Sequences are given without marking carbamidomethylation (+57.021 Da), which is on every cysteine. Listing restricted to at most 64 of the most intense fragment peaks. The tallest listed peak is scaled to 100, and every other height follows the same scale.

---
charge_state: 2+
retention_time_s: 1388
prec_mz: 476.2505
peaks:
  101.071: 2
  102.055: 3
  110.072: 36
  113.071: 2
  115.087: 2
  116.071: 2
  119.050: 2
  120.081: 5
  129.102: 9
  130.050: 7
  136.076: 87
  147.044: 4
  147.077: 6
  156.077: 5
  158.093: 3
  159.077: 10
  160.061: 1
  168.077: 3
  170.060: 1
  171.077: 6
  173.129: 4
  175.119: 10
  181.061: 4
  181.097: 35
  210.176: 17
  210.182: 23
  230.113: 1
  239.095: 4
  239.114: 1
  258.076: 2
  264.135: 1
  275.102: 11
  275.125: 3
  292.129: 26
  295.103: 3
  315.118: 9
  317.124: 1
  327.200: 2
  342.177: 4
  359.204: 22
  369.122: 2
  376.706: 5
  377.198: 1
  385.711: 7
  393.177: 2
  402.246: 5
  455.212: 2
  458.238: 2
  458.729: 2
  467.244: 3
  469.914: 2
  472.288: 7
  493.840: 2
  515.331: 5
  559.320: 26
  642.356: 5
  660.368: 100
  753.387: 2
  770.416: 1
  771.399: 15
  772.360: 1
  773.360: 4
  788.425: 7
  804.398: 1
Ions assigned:
660.368 → y(6)
136.076 → immonium Y
292.129 → b(2)
559.320 → y(5)
359.204 → y(3)
771.399 → y(7)-NH3
275.102 → b(2)-NH3
175.119 → y(1)
385.711 → y(7)-H2O^2+
788.425 → y(7)
472.288 → y(4)
642.356 → y(6)-H2O
342.177 → y(3)-NH3
467.244 → p-H2O^2+
158.093 → y(1)-NH3
101.071 → immonium Q
393.177 → b(3)
770.416 → y(7)-H2O
230.113 → internal-QT
264.135 → a(2)
Proposed peptides:
* YQTSLPSR: very high
Calculated mass: 950.4821 Da
Precursor mass error: +4.5 ppm
Backbone bonds with an ion: 6 of 7
Species: Homo sapiens
Observed mass: 950.486 Da

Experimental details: Sampled organism(s): Homo sapiens. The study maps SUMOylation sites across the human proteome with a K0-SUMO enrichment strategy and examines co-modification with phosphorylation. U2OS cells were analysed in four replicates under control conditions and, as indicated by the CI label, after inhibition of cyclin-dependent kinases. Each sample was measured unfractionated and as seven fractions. The sample: strain: U2OS; material: cells; extract: SUMO-modified peptides enriched; method: Q Exactive HF, fractionated; fraction: fraction 3. The sample was digested using trypsin. Note that fragmentation was by HCD.